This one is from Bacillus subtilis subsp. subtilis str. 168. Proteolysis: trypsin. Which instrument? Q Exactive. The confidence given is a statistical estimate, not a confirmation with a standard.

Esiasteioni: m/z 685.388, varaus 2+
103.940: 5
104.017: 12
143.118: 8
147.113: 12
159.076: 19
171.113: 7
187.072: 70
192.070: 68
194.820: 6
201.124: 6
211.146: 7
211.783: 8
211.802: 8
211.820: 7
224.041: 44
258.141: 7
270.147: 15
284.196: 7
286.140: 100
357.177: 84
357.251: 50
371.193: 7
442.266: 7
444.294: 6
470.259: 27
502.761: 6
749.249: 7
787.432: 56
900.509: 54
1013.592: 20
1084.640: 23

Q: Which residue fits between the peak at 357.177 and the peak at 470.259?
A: For a gap of 113.082, the match is leucine or isoleucine (L/I), with residue mass 113.084.

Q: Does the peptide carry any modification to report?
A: Modifications to report: none.

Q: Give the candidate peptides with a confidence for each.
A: DAVAIIGANSTPLK
Match confidence: very strong

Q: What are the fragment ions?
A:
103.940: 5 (unassigned)
104.017: 12 (unassigned)
143.118: 8 (int(AV-CO))
147.113: 12 (y1)
159.076: 19 (a2)
171.113: 7 (int(AV))
187.072: 70 (b2)
192.070: 68 (unassigned)
194.820: 6 (unassigned)
201.124: 6 (unassigned)
211.146: 7 (int(PL))
211.783: 8 (unassigned)
211.802: 8 (unassigned)
211.820: 7 (unassigned)
224.041: 44 (unassigned)
258.141: 7 (a3)
270.147: 15 (unassigned)
284.196: 7 (int(VAI))
286.140: 100 (b3)
357.177: 84 (b4)
357.251: 50 (y3)
371.193: 7 (unassigned)
442.266: 7 (a5)
444.294: 6 (unassigned)
470.259: 27 (b5)
502.761: 6 (unassigned)
749.249: 7 (unassigned)
787.432: 56 (y8)
900.509: 54 (y9)
1013.592: 20 (y10)
1084.640: 23 (y11)

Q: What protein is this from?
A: NADH dehydrogenase-like protein YjlD (yjlD, P80861), residues 352 to 365.

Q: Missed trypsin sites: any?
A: None were missed.

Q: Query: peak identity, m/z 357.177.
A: For m/z 357.177, the assignment is b4: the first 4 residues (DAVA), charge 1+.